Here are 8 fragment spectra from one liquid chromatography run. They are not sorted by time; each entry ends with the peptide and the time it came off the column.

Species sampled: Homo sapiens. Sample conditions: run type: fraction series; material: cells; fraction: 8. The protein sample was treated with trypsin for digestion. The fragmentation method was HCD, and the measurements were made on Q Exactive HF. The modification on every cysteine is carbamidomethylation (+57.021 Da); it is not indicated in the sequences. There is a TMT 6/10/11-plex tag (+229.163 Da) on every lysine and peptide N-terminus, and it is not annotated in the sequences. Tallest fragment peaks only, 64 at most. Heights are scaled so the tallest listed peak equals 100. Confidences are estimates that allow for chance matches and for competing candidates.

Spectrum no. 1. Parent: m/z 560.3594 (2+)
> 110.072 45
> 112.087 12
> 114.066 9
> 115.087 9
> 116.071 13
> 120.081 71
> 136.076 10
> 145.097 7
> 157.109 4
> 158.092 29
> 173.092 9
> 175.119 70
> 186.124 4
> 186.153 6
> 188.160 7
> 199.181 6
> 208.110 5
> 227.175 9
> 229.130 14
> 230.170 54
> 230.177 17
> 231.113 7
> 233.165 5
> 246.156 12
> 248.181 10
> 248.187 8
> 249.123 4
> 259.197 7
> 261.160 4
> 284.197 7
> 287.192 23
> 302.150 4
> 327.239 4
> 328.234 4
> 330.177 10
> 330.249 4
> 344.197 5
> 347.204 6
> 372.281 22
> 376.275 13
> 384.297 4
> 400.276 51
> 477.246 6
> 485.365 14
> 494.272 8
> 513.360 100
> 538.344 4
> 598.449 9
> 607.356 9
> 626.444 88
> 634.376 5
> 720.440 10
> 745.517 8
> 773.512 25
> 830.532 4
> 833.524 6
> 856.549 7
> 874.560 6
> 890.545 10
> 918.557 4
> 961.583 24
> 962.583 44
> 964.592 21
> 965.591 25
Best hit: GLLLFTAR
Chance of being right: 99%
Could also be: n/a
Fragment annotation:
> 110.072 45 (?)
> 112.087 12 (immonium R-NH3)
> 114.066 9 (?)
> 115.087 9 (?)
> 116.071 13 (?)
> 120.081 71 (immonium F)
> 136.076 10 (?)
> 145.097 7 (int. TA-CO)
> 157.109 4 (y1-H2O)
> 158.092 29 (y1-NH3)
> 173.092 9 (int. TA)
> 175.119 70 (y1)
> 186.124 4 (?)
> 186.153 6 (?)
> 188.160 7 (?)
> 199.181 6 (int. LL-CO)
> 208.110 5 (?)
> 227.175 9 (int. LL)
> 229.130 14 (y2-NH3)
> 230.170 54 (tag ion)
> 230.177 17 (?)
> 231.113 7 (int. FT-H2O)
> 233.165 5 (int. LF-CO)
> 246.156 12 (y2)
> 248.181 10 (?)
> 248.187 8 (?)
> 249.123 4 (int. FT)
> 259.197 7 (a1)
> 261.160 4 (int. LF)
> 284.197 7 (?)
> 287.192 23 (b1)
> 302.150 4 (?)
> 327.239 4 (?)
> 328.234 4 (?)
> 330.177 10 (y3-NH3)
> 330.249 4 (?)
> 344.197 5 (?)
> 347.204 6 (y3)
> 372.281 22 (a2)
> 376.275 13 (?)
> 384.297 4 (?)
> 400.276 51 (b2)
> 477.246 6 (y4-NH3)
> 485.365 14 (a3)
> 494.272 8 (y4)
> 513.360 100 (b3)
> 538.344 4 (?)
> 598.449 9 (a4)
> 607.356 9 (y5)
> 626.444 88 (b4)
> 634.376 5 (?)
> 720.440 10 (y6)
> 745.517 8 (a5)
> 773.512 25 (b5)
> 830.532 4 (?)
> 833.524 6 (y7)
> 856.549 7 (b6-H2O)
> 874.560 6 (b6)
> 890.545 10 (?)
> 918.557 4 (?)
> 961.583 24 (?)
> 962.583 44 (?)
> 964.592 21 (?)
> 965.591 25 (?)
Recorded at 96.2 min

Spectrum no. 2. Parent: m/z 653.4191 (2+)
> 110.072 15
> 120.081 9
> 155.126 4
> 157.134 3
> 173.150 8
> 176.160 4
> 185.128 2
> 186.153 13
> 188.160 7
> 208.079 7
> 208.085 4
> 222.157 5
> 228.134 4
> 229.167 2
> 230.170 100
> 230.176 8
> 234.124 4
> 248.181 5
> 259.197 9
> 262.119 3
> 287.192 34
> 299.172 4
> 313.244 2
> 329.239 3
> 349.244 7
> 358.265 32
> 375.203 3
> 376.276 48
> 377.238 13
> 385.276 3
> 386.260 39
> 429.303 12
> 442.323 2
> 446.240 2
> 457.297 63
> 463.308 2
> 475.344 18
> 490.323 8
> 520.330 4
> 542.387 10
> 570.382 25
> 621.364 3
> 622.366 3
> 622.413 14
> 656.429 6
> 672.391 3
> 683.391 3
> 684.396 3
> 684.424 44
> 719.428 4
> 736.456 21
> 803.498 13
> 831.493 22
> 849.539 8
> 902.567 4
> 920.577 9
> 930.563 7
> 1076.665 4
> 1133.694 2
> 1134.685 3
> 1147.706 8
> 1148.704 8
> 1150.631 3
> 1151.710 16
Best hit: GVAINFVK
Chance of being right: 99%
Could also be: n/a
Fragment annotation:
> 110.072 15 (?)
> 120.081 9 (immonium F)
> 155.126 4 (?)
> 157.134 3 (int. AI-CO)
> 173.150 8 (?)
> 176.160 4 (?)
> 185.128 2 (int. AI)
> 186.153 13 (?)
> 188.160 7 (?)
> 208.079 7 (?)
> 208.085 4 (?)
> 222.157 5 (?)
> 228.134 4 (int. IN)
> 229.167 2 (?)
> 230.170 100 (tag ion)
> 230.176 8 (?)
> 234.124 4 (int. NF-CO)
> 248.181 5 (?)
> 259.197 9 (a1)
> 262.119 3 (int. NF)
> 287.192 34 (b1)
> 299.172 4 (int. AIN)
> 313.244 2 (?)
> 329.239 3 (?)
> 349.244 7 (?)
> 358.265 32 (a2)
> 375.203 3 (int. INF)
> 376.276 48 (y1)
> 377.238 13 (?)
> 385.276 3 (?)
> 386.260 39 (b2)
> 429.303 12 (a3)
> 442.323 2 (?)
> 446.240 2 (int. AINF)
> 457.297 63 (b3)
> 463.308 2 (?)
> 475.344 18 (y2)
> 490.323 8 (?)
> 520.330 4 (?)
> 542.387 10 (a4)
> 570.382 25 (b4)
> 621.364 3 (?)
> 622.366 3 (?)
> 622.413 14 (y3)
> 656.429 6 (a5)
> 672.391 3 (?)
> 683.391 3 (?)
> 684.396 3 (?)
> 684.424 44 (b5)
> 719.428 4 (y4-NH3)
> 736.456 21 (y4)
> 803.498 13 (a6)
> 831.493 22 (b6)
> 849.539 8 (y5)
> 902.567 4 (a7)
> 920.577 9 (y6)
> 930.563 7 (b7)
> 1076.665 4 (?)
> 1133.694 2 (?)
> 1134.685 3 (?)
> 1147.706 8 (?)
> 1148.704 8 (?)
> 1150.631 3 (?)
> 1151.710 16 (?)
Recorded at 80.3 min

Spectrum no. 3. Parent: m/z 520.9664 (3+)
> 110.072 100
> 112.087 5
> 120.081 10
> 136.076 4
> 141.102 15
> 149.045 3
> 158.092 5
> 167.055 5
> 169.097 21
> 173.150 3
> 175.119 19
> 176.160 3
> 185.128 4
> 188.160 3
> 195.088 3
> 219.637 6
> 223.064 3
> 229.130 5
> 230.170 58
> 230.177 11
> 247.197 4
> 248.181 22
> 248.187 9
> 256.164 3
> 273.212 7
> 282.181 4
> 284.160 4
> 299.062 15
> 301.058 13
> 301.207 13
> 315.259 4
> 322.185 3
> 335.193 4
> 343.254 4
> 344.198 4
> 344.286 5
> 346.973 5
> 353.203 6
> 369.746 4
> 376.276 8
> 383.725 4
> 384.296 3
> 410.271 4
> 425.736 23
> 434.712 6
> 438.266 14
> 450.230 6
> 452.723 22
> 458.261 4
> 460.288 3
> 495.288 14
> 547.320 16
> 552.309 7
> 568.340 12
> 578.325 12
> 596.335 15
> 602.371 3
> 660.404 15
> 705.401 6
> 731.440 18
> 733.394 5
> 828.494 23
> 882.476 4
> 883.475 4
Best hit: AHGTHPAISTLAR
Chance of being right: 99%
Could also be: n/a
Fragment annotation:
> 110.072 100 (immonium H)
> 112.087 5 (immonium R-NH3)
> 120.081 10 (?)
> 136.076 4 (?)
> 141.102 15 (int. PA-CO)
> 149.045 3 (?)
> 158.092 5 (y1-NH3)
> 167.055 5 (?)
> 169.097 21 (int. PA)
> 173.150 3 (?)
> 175.119 19 (y1)
> 176.160 3 (?)
> 185.128 4 (int. AI)
> 188.160 3 (?)
> 195.088 3 (int. HG)
> 219.637 6 (b2^2)
> 223.064 3 (?)
> 229.130 5 (y2-NH3)
> 230.170 58 (tag ion)
> 230.177 11 (?)
> 247.197 4 (?)
> 248.181 22 (?)
> 248.187 9 (?)
> 256.164 3 (?)
> 273.212 7 (a1)
> 282.181 4 (int. PAI)
> 284.160 4 (?)
> 299.062 15 (?)
> 301.058 13 (?)
> 301.207 13 (b1)
> 315.259 4 (?)
> 322.185 3 (?)
> 335.193 4 (?)
> 343.254 4 (?)
> 344.198 4 (?)
> 344.286 5 (?)
> 346.973 5 (?)
> 353.203 6 (?)
> 369.746 4 (?)
> 376.276 8 (?)
> 383.725 4 (?)
> 384.296 3 (?)
> 410.271 4 (a2)
> 425.736 23 (?)
> 434.712 6 (?)
> 438.266 14 (b2)
> 450.230 6 (?)
> 452.723 22 (?)
> 458.261 4 (?)
> 460.288 3 (y4)
> 495.288 14 (b3)
> 547.320 16 (y5)
> 552.309 7 (?)
> 568.340 12 (a4)
> 578.325 12 (b4-H2O)
> 596.335 15 (b4)
> 602.371 3 (?)
> 660.404 15 (y6)
> 705.401 6 (a5)
> 731.440 18 (y7)
> 733.394 5 (b5)
> 828.494 23 (y8)
> 882.476 4 (?)
> 883.475 4 (b7-H2O)
Recorded at 16.3 min

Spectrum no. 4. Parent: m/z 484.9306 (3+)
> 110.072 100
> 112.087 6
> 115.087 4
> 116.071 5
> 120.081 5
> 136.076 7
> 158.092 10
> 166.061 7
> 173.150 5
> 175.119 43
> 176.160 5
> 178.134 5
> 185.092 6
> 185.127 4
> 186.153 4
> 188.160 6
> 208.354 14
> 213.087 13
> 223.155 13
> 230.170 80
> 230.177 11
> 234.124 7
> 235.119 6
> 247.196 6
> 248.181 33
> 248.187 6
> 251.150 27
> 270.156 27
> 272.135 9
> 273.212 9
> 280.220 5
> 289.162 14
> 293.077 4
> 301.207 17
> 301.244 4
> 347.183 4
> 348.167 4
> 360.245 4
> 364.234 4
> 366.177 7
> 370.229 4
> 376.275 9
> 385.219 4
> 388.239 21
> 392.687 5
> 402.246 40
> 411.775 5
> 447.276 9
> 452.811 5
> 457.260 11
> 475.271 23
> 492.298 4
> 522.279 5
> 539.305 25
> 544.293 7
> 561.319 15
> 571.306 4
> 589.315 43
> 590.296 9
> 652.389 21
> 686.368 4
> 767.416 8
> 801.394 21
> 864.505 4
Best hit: ASSNPDLHLNR
Chance of being right: 99%
Could also be: n/a
Fragment annotation:
> 110.072 100 (immonium H)
> 112.087 6 (immonium R-NH3)
> 115.087 4 (?)
> 116.071 5 (?)
> 120.081 5 (?)
> 136.076 7 (?)
> 158.092 10 (y1-NH3)
> 166.061 7 (?)
> 173.150 5 (?)
> 175.119 43 (y1)
> 176.160 5 (?)
> 178.134 5 (?)
> 185.092 6 (int. PD-CO)
> 185.127 4 (?)
> 186.153 4 (?)
> 188.160 6 (?)
> 208.354 14 (?)
> 213.087 13 (int. PD)
> 223.155 13 (int. LH-CO)
> 230.170 80 (tag ion)
> 230.177 11 (?)
> 234.124 7 (?)
> 235.119 6 (?)
> 247.196 6 (?)
> 248.181 33 (?)
> 248.187 6 (?)
> 251.150 27 (int. LH)
> 270.156 27 (y4^2)
> 272.135 9 (y2-NH3)
> 273.212 9 (a1)
> 280.220 5 (?)
> 289.162 14 (y2)
> 293.077 4 (?)
> 301.207 17 (b1)
> 301.244 4 (?)
> 347.183 4 (?)
> 348.167 4 (?)
> 360.245 4 (a2)
> 364.234 4 (int. LHL)
> 366.177 7 (int. DLH)
> 370.229 4 (b2-H2O)
> 376.275 9 (?)
> 385.219 4 (y3-NH3)
> 388.239 21 (b2)
> 392.687 5 (?)
> 402.246 40 (y3)
> 411.775 5 (?)
> 447.276 9 (a3)
> 452.811 5 (?)
> 457.260 11 (b3-H2O)
> 475.271 23 (b3)
> 492.298 4 (?)
> 522.279 5 (y4-NH3)
> 539.305 25 (y4)
> 544.293 7 (?)
> 561.319 15 (a4)
> 571.306 4 (b4-H2O)
> 589.315 43 (b4)
> 590.296 9 (?)
> 652.389 21 (y5)
> 686.368 4 (b5)
> 767.416 8 (y6)
> 801.394 21 (b6)
> 864.505 4 (?)
Recorded at 23.0 min

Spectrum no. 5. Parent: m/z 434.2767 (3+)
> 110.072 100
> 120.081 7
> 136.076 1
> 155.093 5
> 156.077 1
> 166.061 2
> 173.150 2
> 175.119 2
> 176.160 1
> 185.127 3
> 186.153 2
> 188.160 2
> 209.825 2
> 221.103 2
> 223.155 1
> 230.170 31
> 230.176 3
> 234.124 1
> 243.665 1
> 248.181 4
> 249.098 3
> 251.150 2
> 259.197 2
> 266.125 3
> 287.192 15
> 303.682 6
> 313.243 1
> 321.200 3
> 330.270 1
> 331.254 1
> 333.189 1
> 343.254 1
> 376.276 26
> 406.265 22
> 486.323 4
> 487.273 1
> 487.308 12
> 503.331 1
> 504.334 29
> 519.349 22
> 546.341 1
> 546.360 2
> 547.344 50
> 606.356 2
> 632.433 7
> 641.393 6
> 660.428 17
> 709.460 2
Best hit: GFLLHQK
Chance of being right: 95%
Could also be: n/a
Fragment annotation:
> 110.072 100 (immonium H)
> 120.081 7 (immonium F)
> 136.076 1 (?)
> 155.093 5 (?)
> 156.077 1 (?)
> 166.061 2 (?)
> 173.150 2 (?)
> 175.119 2 (?)
> 176.160 1 (?)
> 185.127 3 (?)
> 186.153 2 (?)
> 188.160 2 (?)
> 209.825 2 (?)
> 221.103 2 (?)
> 223.155 1 (int. LH-CO)
> 230.170 31 (tag ion)
> 230.176 3 (?)
> 234.124 1 (?)
> 243.665 1 (?)
> 248.181 4 (?)
> 249.098 3 (?)
> 251.150 2 (int. LH)
> 259.197 2 (a1)
> 266.125 3 (int. HQ)
> 287.192 15 (b1)
> 303.682 6 (?)
> 313.243 1 (?)
> 321.200 3 (y3^2)
> 330.270 1 (?)
> 331.254 1 (?)
> 333.189 1 (?)
> 343.254 1 (?)
> 376.276 26 (y1)
> 406.265 22 (a2)
> 486.323 4 (y2-H2O)
> 487.273 1 (?)
> 487.308 12 (y2-NH3)
> 503.331 1 (?)
> 504.334 29 (y2)
> 519.349 22 (a3)
> 546.341 1 (?)
> 546.360 2 (?)
> 547.344 50 (b3)
> 606.356 2 (?)
> 632.433 7 (a4)
> 641.393 6 (y3)
> 660.428 17 (b4)
> 709.460 2 (?)
Recorded at 48.0 min

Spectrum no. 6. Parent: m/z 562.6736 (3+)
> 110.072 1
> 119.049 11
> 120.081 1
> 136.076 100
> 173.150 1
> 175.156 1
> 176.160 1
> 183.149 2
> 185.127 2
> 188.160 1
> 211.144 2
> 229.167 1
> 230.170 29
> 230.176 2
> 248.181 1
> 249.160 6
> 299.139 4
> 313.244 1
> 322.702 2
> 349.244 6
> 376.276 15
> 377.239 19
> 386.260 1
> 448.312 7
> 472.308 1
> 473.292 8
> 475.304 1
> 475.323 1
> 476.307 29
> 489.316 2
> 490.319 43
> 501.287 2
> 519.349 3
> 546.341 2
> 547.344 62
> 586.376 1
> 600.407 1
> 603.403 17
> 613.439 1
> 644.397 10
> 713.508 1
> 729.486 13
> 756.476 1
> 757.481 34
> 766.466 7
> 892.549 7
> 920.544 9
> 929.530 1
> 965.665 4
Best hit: FVAPLYYINK
Chance of being right: 99%
Could also be: n/a
Fragment annotation:
> 110.072 1 (?)
> 119.049 11 (?)
> 120.081 1 (immonium F)
> 136.076 100 (immonium Y)
> 173.150 1 (?)
> 175.156 1 (?)
> 176.160 1 (?)
> 183.149 2 (int. PL-CO)
> 185.127 2 (?)
> 188.160 1 (?)
> 211.144 2 (int. PL)
> 229.167 1 (?)
> 230.170 29 (tag ion)
> 230.176 2 (?)
> 248.181 1 (?)
> 249.160 6 (?)
> 299.139 4 (?)
> 313.244 1 (?)
> 322.702 2 (?)
> 349.244 6 (a1)
> 376.276 15 (y1)
> 377.239 19 (b1)
> 386.260 1 (?)
> 448.312 7 (a2)
> 472.308 1 (y2-H2O)
> 473.292 8 (y2-NH3)
> 475.304 1 (?)
> 475.323 1 (?)
> 476.307 29 (b2)
> 489.316 2 (?)
> 490.319 43 (y2)
> 501.287 2 (?)
> 519.349 3 (a3)
> 546.341 2 (?)
> 547.344 62 (b3)
> 586.376 1 (y3-NH3)
> 600.407 1 (?)
> 603.403 17 (y3)
> 613.439 1 (?)
> 644.397 10 (b4)
> 713.508 1 (?)
> 729.486 13 (a5)
> 756.476 1 (?)
> 757.481 34 (b5)
> 766.466 7 (y4)
> 892.549 7 (a6)
> 920.544 9 (b6)
> 929.530 1 (y5)
> 965.665 4 (?)
Recorded at 120.2 min

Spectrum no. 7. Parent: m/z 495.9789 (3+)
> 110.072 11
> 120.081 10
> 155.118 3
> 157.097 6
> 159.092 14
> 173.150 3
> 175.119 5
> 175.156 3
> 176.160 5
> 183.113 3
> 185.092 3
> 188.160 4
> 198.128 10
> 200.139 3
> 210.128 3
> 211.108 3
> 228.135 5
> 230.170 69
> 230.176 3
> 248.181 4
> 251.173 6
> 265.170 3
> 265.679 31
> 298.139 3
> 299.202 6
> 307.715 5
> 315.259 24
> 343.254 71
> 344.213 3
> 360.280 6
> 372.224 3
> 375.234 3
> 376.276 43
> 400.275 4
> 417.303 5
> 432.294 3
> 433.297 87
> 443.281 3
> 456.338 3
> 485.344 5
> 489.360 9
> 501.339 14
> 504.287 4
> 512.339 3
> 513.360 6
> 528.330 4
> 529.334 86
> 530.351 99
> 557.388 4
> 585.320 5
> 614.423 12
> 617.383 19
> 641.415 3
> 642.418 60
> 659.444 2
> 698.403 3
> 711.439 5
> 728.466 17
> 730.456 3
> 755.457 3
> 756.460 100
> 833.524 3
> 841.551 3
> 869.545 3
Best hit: LWLNISPGK
Chance of being right: 99%
Could also be: n/a
Fragment annotation:
> 110.072 11 (?)
> 120.081 10 (?)
> 155.118 3 (?)
> 157.097 6 (int. SP-CO)
> 159.092 14 (immonium W)
> 173.150 3 (?)
> 175.119 5 (?)
> 175.156 3 (?)
> 176.160 5 (?)
> 183.113 3 (?)
> 185.092 3 (int. SP)
> 188.160 4 (?)
> 198.128 10 (?)
> 200.139 3 (int. LN-CO)
> 210.128 3 (?)
> 211.108 3 (?)
> 228.135 5 (int. LN)
> 230.170 69 (tag ion)
> 230.176 3 (?)
> 248.181 4 (?)
> 251.173 6 (?)
> 265.170 3 (?)
> 265.679 31 (y3^2)
> 298.139 3 (?)
> 299.202 6 (?)
> 307.715 5 (?)
> 315.259 24 (a1)
> 343.254 71 (b1)
> 344.213 3 (?)
> 360.280 6 (?)
> 372.224 3 (?)
> 375.234 3 (?)
> 376.276 43 (y1)
> 400.275 4 (?)
> 417.303 5 (?)
> 432.294 3 (?)
> 433.297 87 (y2)
> 443.281 3 (?)
> 456.338 3 (?)
> 485.344 5 (?)
> 489.360 9 (?)
> 501.339 14 (a2)
> 504.287 4 (?)
> 512.339 3 (y3-H2O)
> 513.360 6 (?)
> 528.330 4 (?)
> 529.334 86 (b2)
> 530.351 99 (y3)
> 557.388 4 (?)
> 585.320 5 (?)
> 614.423 12 (a3)
> 617.383 19 (y4)
> 641.415 3 (?)
> 642.418 60 (b3)
> 659.444 2 (?)
> 698.403 3 (?)
> 711.439 5 (?)
> 728.466 17 (a4)
> 730.456 3 (?)
> 755.457 3 (?)
> 756.460 100 (b4)
> 833.524 3 (?)
> 841.551 3 (a5)
> 869.545 3 (b5)
Recorded at 107.1 min

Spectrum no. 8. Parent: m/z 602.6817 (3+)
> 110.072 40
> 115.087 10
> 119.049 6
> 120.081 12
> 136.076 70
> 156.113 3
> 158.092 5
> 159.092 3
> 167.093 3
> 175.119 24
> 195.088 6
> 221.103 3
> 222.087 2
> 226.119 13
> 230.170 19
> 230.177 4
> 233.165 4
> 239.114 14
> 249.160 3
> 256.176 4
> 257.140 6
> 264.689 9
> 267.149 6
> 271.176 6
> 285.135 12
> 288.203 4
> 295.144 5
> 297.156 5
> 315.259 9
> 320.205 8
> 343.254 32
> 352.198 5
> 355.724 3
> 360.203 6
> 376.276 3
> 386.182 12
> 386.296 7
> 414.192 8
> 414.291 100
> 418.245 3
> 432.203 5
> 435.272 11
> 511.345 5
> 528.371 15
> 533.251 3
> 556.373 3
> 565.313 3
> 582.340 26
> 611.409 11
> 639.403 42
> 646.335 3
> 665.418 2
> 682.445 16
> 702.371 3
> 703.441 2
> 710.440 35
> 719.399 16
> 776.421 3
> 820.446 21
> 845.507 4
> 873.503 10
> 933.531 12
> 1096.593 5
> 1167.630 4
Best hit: LAPQAYLTHFFLR
Chance of being right: 99%
Could also be: n/a
Fragment annotation:
> 110.072 40 (immonium H)
> 115.087 10 (?)
> 119.049 6 (?)
> 120.081 12 (immonium F)
> 136.076 70 (immonium Y)
> 156.113 3 (?)
> 158.092 5 (y1-NH3)
> 159.092 3 (?)
> 167.093 3 (?)
> 175.119 24 (y1)
> 195.088 6 (?)
> 221.103 3 (int. TH-H2O)
> 222.087 2 (?)
> 226.119 13 (int. PQ)
> 230.170 19 (tag ion)
> 230.177 4 (?)
> 233.165 4 (?)
> 239.114 14 (int. TH)
> 249.160 3 (?)
> 256.176 4 (?)
> 257.140 6 (int. HF-CO)
> 264.689 9 (?)
> 267.149 6 (int. FF-CO)
> 271.176 6 (y2-NH3)
> 285.135 12 (int. HF)
> 288.203 4 (y2)
> 295.144 5 (int. FF)
> 297.156 5 (int. APQ)
> 315.259 9 (a1)
> 320.205 8 (?)
> 343.254 32 (b1)
> 352.198 5 (int. LTH)
> 355.724 3 (?)
> 360.203 6 (y5^2)
> 376.276 3 (?)
> 386.182 12 (int. THF)
> 386.296 7 (a2)
> 414.192 8 (?)
> 414.291 100 (b2)
> 418.245 3 (y3-NH3)
> 432.203 5 (int. HFF)
> 435.272 11 (y3)
> 511.345 5 (b3)
> 528.371 15 (?)
> 533.251 3 (int. THFF)
> 556.373 3 (?)
> 565.313 3 (y4-NH3)
> 582.340 26 (y4)
> 611.409 11 (a4)
> 639.403 42 (b4)
> 646.335 3 (?)
> 665.418 2 (?)
> 682.445 16 (a5)
> 702.371 3 (y5-NH3)
> 703.441 2 (?)
> 710.440 35 (b5)
> 719.399 16 (y5)
> 776.421 3 (?)
> 820.446 21 (y6)
> 845.507 4 (a6)
> 873.503 10 (b6)
> 933.531 12 (y7)
> 1096.593 5 (y8)
> 1167.630 4 (y9)
Recorded at 124.7 min